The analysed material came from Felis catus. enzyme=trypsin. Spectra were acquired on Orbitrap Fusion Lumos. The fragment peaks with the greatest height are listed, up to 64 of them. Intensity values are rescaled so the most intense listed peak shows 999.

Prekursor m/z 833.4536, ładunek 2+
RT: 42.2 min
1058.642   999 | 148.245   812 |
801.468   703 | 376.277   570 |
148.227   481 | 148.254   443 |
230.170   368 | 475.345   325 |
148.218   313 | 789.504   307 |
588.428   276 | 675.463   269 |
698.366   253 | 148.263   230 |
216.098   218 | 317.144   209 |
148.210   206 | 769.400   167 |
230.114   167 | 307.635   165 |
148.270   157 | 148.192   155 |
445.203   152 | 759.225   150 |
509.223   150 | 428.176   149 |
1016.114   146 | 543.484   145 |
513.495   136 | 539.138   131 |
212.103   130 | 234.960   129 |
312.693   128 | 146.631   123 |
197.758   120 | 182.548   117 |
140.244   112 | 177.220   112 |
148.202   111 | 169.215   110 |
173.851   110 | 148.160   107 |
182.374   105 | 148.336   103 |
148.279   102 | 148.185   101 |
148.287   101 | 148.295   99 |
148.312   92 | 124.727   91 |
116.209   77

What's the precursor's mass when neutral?
Neutral mass: 1664.893 Da; formula: (m/z − 1.00728) × 2.

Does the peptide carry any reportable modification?
Yes, a TMT 6/10/11-plex tag on K13.

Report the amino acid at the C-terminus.
The residue is lysine (K).

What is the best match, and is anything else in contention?
QTSQYPTANSLVK[+229.1629] (confidence 99%)

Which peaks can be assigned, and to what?
1058.64 y8, 376.28 y1, 230.17 whole tag, 475.35 y2, 789.50 y5, 588.43 y3, 675.46 y4, 317.14 b3, 230.11 b2, 445.20 b4, 428.18 b4-NH3, 212.10 b2-H2O